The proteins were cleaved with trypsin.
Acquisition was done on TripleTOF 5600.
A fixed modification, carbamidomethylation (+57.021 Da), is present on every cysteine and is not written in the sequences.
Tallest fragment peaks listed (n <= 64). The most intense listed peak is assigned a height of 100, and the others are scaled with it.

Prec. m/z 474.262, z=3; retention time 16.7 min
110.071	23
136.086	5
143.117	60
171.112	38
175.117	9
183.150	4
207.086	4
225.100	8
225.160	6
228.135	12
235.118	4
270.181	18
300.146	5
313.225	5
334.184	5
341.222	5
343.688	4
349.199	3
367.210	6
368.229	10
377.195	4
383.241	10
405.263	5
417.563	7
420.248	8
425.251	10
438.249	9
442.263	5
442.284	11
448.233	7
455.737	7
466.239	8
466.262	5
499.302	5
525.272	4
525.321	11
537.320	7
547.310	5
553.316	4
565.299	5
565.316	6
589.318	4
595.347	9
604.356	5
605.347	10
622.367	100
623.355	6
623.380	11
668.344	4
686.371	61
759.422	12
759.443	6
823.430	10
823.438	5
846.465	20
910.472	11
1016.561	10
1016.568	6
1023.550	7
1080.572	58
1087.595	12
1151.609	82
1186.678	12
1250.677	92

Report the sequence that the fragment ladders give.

For the precursor at m/z 474.262 in charge state 3+, the neutral mass is 1419.764 Da.

Series: y; read from: C-terminus; start: water plus a proton (19.018):
y1 175.117: +156.099 = R
y? 442.284: +267.167 = a gap of unknown composition
y? 589.318: +147.034 = M(+15.99)
y? 686.371: +97.053 = P
y? 823.430: +137.059 = H
y? 910.472: +87.042 = S
y? 1023.550: +113.078 = L/I
y? 1080.572: +57.022 = G
y? 1151.609: +71.037 = A
y? 1250.677: +99.068 = V
The last y ion falls 170.09 short of MH+, which corresponds to perhaps A + V, or G + L/I (order unknown)

The b series is read from the N-terminus and starts from a proton (1.007):
b2 171.112: +170.105 = perhaps A + V, or G + L/I (order unknown)
b3 270.181: +99.069 = V
b4 341.222: +71.041 = A

Combined: <gap 170.105>VAGLSHPM(ox)<gap 267.167>R. These steps give only the mass of each gap. L stands for leucine or isoleucine, which have the same mass.

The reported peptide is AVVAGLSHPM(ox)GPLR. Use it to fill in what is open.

AV accounts for the 170.105 gap (calc. 170.106).
GPL accounts for the 267.167 gap (calc. 267.158).
Whole peptide: calculated 1419.766 Da, measured 1419.764.

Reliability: confident
Peak annotations: 110.071 imm. H, 143.117 a2, 171.112 b2, 175.117 y1, 225.100 int SH, 228.135 int VAG, 270.181 b3, 313.225 a4, 341.222 b4, 343.688 y6^2, 368.229 y3-NH3, 417.563 y12^3, 425.251 y4-NH3, 442.284 y4, 455.737 y8^2, 525.321 y5-CH4SO, 589.318 y5, 686.371 y6, 823.430 y7, 846.465 y8-CH4SO, 910.472 y8, 1016.568 y10-CH4SO, 1023.550 y9, 1080.572 y10, 1151.609 y11, 1186.678 y12-CH4SO, 1250.677 y12